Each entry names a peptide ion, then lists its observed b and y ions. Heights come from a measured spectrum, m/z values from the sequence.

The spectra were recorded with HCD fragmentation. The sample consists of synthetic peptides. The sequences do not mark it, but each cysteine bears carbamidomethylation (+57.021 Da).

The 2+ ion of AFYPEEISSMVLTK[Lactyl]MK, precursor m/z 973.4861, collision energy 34
147.113	16	y1
219.113	47	b2
278.153	16	y2
382.176	3	b3
478.269	40	y3
579.317	50	y4
692.401	46	y5
737.314	3	b6
782.902	12	y13(2+)
791.470	32	y6
864.433	4	y14(2+)
922.510	18	y7
1009.542	37	y8
1096.574	100	y9
1209.658	41	y10
1338.701	40	y11
1467.743	20	y12
1564.796	52	y13

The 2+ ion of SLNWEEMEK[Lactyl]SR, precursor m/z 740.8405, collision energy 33
175.119	42	y1
201.123	27	b2
262.151	21	y2
315.166	26	b3
462.267	17	y3
501.246	3	b4
591.310	21	y4
722.350	40	y5
759.331	4	b6
851.393	72	y6
980.435	100	y7
1166.515	50	y8
1280.558	27	y9

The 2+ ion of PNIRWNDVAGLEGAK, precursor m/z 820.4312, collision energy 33
147.113	87	y1
212.103	22	b2
218.150	62	y2
275.171	97	y3
325.187	92	b3
404.214	81	y4
517.298	100	y5
645.357	24	y7

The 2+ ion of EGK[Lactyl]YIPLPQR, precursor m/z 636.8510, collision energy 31
175.119	26	y1
187.071	3	b2
303.178	1	y2
305.687	1	y5(2+)
332.171	3	b5(2+)
362.229	1	y6(2+)
387.187	21	b3
400.230	15	y3
513.314	2	y4
550.251	7	b4
572.330	1	y9(2+)
610.367	82	y5
663.335	2	b5
723.451	12	y6
760.388	100	b6
886.515	16	y7
1086.631	1	y8